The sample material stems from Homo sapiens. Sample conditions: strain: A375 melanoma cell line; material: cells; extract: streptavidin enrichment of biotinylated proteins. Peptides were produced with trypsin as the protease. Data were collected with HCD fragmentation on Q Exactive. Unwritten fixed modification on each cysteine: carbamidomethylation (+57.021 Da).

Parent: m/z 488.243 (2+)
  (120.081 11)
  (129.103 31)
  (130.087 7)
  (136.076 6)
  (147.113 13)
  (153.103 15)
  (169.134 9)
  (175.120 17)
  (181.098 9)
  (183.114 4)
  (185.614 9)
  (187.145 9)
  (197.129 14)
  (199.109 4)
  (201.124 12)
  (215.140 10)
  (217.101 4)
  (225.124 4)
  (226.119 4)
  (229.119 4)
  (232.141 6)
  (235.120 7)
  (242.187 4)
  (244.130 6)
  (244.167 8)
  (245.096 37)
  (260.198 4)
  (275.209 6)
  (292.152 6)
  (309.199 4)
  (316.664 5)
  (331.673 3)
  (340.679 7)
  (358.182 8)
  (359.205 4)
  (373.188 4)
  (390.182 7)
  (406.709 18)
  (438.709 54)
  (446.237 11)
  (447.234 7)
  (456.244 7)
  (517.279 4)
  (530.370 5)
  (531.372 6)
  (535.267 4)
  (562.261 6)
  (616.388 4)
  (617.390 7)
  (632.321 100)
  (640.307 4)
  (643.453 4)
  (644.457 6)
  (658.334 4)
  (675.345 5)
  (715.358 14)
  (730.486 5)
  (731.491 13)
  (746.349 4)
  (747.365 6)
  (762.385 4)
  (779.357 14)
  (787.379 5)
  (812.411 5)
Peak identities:
- 175.12: y1 +R
- 535.27: y4 +SCL
- 632.32: y5 +P
- 316.66: y5 2+
- 779.36: y6 +M[Oxidation]
- 390.18: y6 2+
- 438.71: y7 2+ +P
- 197.13: b2 +VP
- 715.36: y6-CH4SO
- 358.18: y6-CH4SO 2+
- 812.41: y7-CH4SO
- 406.71: y7-CH4SO 2+
- 169.13: a2
- 456.24: parent-CH4SO 2+
Assignment: VPM[Oxidation]PSCLR
Conf.: near certain, 98%
Chemical formula: C40H70N12O12S2; Theoretical neutral mass: 974.4678 Da; Matched intensity: 43%; Bond coverage: 5 of 7; Source protein: Chondroitin sulfate proteoglycan 4 (CSPG4, Q6UVK1); Species: Homo sapiens; Observed mass: 974.471 Da; Residues the ladder does not order: S5-L7